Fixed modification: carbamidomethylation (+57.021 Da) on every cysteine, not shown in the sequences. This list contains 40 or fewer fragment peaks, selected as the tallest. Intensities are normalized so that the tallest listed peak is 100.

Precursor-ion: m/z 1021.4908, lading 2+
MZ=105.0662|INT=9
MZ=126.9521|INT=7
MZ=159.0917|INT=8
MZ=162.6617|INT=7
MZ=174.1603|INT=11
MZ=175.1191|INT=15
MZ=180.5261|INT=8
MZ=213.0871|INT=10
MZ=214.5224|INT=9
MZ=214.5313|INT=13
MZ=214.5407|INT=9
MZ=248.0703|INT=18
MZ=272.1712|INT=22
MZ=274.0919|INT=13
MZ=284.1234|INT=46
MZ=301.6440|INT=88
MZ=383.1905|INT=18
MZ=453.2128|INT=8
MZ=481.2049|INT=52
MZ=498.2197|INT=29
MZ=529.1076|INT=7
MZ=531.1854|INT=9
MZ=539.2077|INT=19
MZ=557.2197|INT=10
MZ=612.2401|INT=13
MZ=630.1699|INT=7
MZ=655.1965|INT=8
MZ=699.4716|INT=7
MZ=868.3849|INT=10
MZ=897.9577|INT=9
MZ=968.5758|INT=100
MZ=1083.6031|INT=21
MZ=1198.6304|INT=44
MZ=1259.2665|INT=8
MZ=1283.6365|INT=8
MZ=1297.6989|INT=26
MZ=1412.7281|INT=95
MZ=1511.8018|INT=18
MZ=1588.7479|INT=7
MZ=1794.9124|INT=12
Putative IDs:
1. SCPDAVDVDDPELLDLLR, probability 90%
Modified residues: only the fixed ones
Mass error: -0.2 ppm
Matched intensity: 58%
Backbone bonds with an ion: 8 of 17
From protein: T-kininogen 1 isoform X1 (kng1.S, A0A8J1KTU5)
Location: 257-274
Organism: Xenopus laevis
Residues whose order the peaks leave open: S1-C2, P3-A5, P11-L17
Labelled peaks:
m/z 175.1191: y1
m/z 213.0871: int(PD)
m/z 248.0703: b2
m/z 284.1234: int(PDA)
m/z 383.1905: int(PDAV)
m/z 498.2197: int(PDAVD)
m/z 531.1854: b5
m/z 612.2401: b6-H2O
m/z 897.9577: y16^2
m/z 968.5758: y8
m/z 1083.6031: y9
m/z 1198.6304: y10
m/z 1297.6989: y11
m/z 1412.7281: y12
m/z 1511.8018: y13
m/z 1794.9124: y16

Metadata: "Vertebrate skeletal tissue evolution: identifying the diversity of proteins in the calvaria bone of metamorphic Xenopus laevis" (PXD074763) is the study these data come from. The sample is from Xenopus laevis. Sample details: material: calvaria bone (frontoparietal); time: stage NF60 (metamorphic tadpole). Proteins were proteolysed with trypsin. Acquisition instrument: Q Exactive HF-X. Where isotope peaks gave a fragment's charge, it was converted to its singly charged m/z.